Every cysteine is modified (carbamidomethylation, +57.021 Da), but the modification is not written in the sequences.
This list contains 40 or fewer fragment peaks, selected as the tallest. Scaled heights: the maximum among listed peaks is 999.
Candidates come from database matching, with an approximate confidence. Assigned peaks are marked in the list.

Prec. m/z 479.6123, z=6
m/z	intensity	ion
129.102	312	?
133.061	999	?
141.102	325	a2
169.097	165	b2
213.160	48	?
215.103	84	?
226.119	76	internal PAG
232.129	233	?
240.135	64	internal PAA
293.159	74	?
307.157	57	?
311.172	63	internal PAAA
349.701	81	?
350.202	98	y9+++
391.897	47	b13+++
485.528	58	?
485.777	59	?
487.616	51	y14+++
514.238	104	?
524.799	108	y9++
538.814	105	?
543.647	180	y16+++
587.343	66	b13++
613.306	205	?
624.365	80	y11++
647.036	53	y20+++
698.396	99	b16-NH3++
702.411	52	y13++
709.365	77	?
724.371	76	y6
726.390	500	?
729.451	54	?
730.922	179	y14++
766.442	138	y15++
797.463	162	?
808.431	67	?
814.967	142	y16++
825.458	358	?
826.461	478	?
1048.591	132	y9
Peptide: APPQAKAAAKPAAAPAGGVAKPKVGKSRNY
Estimated probability: 0.90
Close rivals: none close
Modified residues: none
Chemical formula: C128H214N40O35
Mass error: +3.7 ppm
Bond coverage: 10 of 29
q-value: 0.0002
From protein: Large ribosomal subunit protein eL6 (LOC113503104, A0A7E5WJ27)
Protein positions: 2-31
Species: Trichoplusia ni
Order not fixed by the main ion series: A1-P2, P3-K10, P11-A13, G18-V19, A20-K21, P22-V24, G25-Y30

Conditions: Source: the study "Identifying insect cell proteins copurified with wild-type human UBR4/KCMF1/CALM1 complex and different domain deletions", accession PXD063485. The analysed material came from Trichoplusia ni. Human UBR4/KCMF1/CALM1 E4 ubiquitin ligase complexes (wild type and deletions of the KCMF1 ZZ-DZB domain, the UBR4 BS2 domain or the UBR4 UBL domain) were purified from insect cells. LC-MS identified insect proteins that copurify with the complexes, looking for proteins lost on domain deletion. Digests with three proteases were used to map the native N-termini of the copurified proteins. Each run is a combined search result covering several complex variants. Sample details: strain: High Five cells; material: purified recombinant human UBR4/KCMF1/CALM1 complex with copurified insect proteins; extract: HisTrap affinity and size-exclusion purification. Protease for the digest: Asp-N. The fragmentation method was HCD, and the measurements were made on Orbitrap Exploris 480.